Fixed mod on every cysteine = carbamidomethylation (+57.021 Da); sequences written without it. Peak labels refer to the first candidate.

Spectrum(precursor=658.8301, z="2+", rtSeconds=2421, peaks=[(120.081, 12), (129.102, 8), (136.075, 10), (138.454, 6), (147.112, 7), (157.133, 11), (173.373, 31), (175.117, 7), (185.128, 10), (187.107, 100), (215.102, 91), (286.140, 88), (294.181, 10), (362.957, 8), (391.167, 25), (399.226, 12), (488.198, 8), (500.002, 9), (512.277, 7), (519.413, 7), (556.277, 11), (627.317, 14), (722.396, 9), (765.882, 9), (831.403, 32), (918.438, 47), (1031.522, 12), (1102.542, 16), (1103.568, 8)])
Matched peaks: 147.11 (y1), 294.18 (y2), 556.28 (y4), 627.32 (y5), 831.40 (y7), 918.44 (y8), 1031.52 (y9), 215.10 (b2), 286.14 (b3), 399.23 (b4), 129.10 (y1-H2O), 187.11 (a2), 157.13 (internal AL-CO), 185.13 (internal AL), 120.08 (immonium F)
Rank 1: DVALSGFADFFK [near certain, 99%]
Molecular formula: C63H89N13O18 | Calculated monoisotopic mass: 1315.6449 Da | Share of listed intensity explained: 74% | Precursor neutral mass: 1315.646 Da | Specificity: one end was not made by the enzyme | Order not shown by the fragments: D1-V2, G6-F7, D9-F10

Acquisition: Protease for the digest: trypsin. The measurements used LTQ Orbitrap Velos as the mass spectrometer and HCD for fragmentation.